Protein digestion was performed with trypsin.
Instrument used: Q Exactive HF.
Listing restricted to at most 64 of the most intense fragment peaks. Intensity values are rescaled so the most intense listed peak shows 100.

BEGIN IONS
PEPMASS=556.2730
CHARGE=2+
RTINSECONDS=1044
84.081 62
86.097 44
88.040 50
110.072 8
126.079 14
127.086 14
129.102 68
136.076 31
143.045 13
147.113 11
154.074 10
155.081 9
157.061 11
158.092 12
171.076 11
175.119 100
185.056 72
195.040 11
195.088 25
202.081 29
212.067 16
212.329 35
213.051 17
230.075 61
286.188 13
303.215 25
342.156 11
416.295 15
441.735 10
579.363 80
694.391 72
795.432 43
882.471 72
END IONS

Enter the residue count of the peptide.
9 amino acid residues.

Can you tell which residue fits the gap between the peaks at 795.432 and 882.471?
The interval measures 87.039 and matches serine (S), residue mass 87.032.

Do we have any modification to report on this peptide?
None.

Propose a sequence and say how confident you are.
DNSTDYIKR (almost certain)

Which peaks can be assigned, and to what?
175.119 [y1], 579.363 [y4], 882.471 [y7], 694.391 [y5], 84.081 [imm. K-NH3], 230.075 [b2], 88.040 [a1], 86.097 [imm. L/I], 795.432 [y6], 136.076 [imm. Y], 202.081 [a2], 303.215 [y2], 213.051 [b2-NH3], 212.067 [b2-H2O], 416.295 [y3], 286.188 [y2-NH3], 158.092 [y1-NH3], 441.735 [y7(2+)]

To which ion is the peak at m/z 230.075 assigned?
m/z 230.075 is b2: the first 2 residues (DN), charge 1+.

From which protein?
Signal peptidase I (SAMN04488557_1049, A0A1I7N1R9, Hyphomicrobium facile), residues 97 to 105; it is shared, with other genes numbering 1.